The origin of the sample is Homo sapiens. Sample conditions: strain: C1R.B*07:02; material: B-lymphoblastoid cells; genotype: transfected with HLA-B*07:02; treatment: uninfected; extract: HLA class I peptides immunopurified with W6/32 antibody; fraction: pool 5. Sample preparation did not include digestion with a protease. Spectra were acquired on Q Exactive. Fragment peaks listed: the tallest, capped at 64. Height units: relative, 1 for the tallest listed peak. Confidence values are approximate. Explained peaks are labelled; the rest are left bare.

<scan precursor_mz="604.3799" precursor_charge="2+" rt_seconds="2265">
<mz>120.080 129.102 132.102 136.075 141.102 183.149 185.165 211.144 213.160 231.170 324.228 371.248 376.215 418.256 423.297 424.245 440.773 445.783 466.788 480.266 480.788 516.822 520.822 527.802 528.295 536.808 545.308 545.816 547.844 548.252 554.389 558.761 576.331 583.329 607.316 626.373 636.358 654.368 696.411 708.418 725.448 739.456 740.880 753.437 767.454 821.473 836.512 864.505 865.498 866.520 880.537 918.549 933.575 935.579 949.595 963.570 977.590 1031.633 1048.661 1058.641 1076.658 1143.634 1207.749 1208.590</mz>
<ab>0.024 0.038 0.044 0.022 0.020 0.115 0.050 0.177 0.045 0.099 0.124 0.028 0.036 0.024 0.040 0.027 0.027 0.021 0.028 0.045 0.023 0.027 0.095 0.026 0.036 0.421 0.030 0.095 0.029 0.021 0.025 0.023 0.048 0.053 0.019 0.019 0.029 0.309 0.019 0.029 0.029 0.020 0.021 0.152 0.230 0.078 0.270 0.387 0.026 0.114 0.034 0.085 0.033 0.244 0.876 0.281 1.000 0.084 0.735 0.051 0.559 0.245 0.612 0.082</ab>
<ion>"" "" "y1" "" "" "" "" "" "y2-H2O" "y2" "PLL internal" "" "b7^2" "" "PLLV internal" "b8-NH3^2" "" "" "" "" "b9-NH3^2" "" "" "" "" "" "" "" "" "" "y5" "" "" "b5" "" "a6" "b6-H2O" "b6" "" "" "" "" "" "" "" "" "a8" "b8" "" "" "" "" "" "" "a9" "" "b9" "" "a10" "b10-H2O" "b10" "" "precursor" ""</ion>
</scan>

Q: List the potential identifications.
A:
* RPSNKAPLLVL: 99%

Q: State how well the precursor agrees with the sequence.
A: The expected m/z is 604.3797, making the error +0.3 ppm.

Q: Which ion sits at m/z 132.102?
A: The m/z 132.102 peak is y1, meaning the last residue (L), charge 1+.